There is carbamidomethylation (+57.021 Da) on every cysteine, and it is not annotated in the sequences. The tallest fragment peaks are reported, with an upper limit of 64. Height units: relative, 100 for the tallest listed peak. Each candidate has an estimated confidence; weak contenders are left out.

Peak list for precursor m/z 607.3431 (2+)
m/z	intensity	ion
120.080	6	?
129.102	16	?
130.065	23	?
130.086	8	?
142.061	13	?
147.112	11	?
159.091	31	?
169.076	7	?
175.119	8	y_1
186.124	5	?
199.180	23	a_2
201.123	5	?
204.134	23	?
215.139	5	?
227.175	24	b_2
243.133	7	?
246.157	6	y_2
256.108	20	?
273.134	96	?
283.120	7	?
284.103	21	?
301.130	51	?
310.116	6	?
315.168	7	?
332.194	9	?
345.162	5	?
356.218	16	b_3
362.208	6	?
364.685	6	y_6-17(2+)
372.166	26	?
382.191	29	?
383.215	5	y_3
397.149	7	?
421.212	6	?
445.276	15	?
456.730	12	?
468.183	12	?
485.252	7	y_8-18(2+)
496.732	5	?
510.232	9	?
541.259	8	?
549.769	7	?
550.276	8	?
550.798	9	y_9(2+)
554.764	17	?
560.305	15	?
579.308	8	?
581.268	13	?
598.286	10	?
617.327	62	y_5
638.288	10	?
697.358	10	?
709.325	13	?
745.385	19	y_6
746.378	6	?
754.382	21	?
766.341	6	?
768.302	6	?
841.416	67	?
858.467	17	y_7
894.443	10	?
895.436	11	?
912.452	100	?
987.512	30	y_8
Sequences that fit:
#1 ILEIQPHHAR 99%
Modified residues: none | Molecular formula: C54H88N18O14 | Calculated mass: 1212.6727 Da | Backbone bonds with an ion: 8 of 9 | Protein match: GPI ethanolamine phosphate transferase 3, catalytic subunit (PIGO, Q8TEQ8) | Position in protein: 110-119 | Taxon: Homo sapiens | Order not shown by the fragments: P6-H7
Probable co-eluting peptide: NWASGHDLQGK (2+, m/z 606.79): y_1 (147.11), y_2 (204.13), b_2 (301.13), y_3 (332.19), b_3 (372.17), y_4 (445.28), y_5 (560.31), y_6 (697.36), y_7 (754.38), b_7 (768.30), y_8 (841.42), y_9 (912.45)

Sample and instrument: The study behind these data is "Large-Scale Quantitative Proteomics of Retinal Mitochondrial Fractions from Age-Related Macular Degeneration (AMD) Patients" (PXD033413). The analysed material came from Homo sapiens. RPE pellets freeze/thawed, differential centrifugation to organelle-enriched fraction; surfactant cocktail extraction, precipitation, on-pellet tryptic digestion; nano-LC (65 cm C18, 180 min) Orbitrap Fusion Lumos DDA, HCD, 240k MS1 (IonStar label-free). Proteins were proteolysed with trypsin. Note that the instrument was Orbitrap Fusion Lumos.